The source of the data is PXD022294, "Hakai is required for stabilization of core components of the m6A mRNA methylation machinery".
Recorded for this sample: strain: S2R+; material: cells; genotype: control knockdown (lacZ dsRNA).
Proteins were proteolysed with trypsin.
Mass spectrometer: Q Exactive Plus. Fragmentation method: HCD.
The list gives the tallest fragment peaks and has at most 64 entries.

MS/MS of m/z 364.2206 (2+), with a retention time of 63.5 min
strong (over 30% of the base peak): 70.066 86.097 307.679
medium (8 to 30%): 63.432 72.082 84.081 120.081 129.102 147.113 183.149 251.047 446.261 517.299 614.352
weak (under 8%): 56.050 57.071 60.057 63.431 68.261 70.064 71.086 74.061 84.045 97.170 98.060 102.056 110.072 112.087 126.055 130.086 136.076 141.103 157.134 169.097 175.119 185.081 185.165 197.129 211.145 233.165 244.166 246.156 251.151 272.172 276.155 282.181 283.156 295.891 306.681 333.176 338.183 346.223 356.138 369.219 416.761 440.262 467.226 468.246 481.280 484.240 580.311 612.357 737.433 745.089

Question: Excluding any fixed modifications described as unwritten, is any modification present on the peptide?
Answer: No.

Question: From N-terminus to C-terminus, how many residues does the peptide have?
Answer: It contains 7 residues.

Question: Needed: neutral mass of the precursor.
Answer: Computed: 726.427 Da. Method: (m/z − 1.00728) × 2.

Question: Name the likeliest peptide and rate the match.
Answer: LPAIGEK, probability 99%

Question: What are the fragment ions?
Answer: 70.066 P immonium, 84.045 E-H2O immonium, 84.081 K-NH3 immonium, 86.097 L/I immonium, 102.056 E immonium, 129.102 y1-H2O, 130.086 y1-NH3, 141.103 int(PA-CO), 147.113 y1, 169.097 int(PA), 183.149 a2, 211.145 b2, 276.155 y2, 282.181 b3, 307.679 y6^2, 333.176 y3, 446.261 y4, 468.246 int(PAIGE), 517.299 y5, 614.352 y6

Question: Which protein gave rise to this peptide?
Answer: LP18708p (nocte, Q9W2U7), residues 1357 to 1363.